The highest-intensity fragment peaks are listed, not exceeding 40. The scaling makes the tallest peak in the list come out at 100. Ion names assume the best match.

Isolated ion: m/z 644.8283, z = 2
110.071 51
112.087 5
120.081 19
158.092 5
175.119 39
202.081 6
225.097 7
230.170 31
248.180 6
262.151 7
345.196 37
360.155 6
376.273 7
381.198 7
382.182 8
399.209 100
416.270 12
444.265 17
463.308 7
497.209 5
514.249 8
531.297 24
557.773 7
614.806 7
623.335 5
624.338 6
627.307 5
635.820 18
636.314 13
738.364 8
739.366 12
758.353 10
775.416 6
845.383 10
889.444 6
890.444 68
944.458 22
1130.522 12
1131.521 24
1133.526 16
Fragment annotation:
175.119 y1+
262.151 y2+
399.209 y3+
758.353 y6+
845.383 y7+
944.458 y8+
345.196 b1+
444.265 b2+
531.297 b3+
775.416 b5+
890.444 b6+
557.773 b8++
158.092 y1-NH3+
381.198 y3-H2O+
382.182 y3-NH3+
497.209 y4-NH3+
416.270 a2+
635.820 p-H2O++
636.314 p-NH3++
225.097 int(HS)
360.155 int(PFD)
110.071 immonium H
112.087 immonium R-NH3
120.081 immonium F
230.170 intact tag
What it could be:
* [TMT6plex]-DVSPFDHSR: 99%
Mods: a TMT 6/10/11-plex tag on the N-terminus
Theoretical neutral mass: 1287.6411 Da
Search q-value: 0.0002
Taxon: Gallus gallus

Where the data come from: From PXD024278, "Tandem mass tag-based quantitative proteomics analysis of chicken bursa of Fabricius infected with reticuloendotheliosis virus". Sample from Gallus gallus. The study examines how reticuloendotheliosis virus infection changes the proteome of the chicken bursa of Fabricius over time. Uninfected control chickens were compared with chickens 7, 14, 21 and 28 days after intraperitoneal infection, three chickens per group, using TMT labelling with all groups pooled in each multiplexed set. Experimental condition: strain: specific-pathogen-free chicken; material: bursa of Fabricius; fraction: 5. Peptides were generated by digestion with trypsin. Instrument and fragmentation method: Q Exactive Plus, HCD.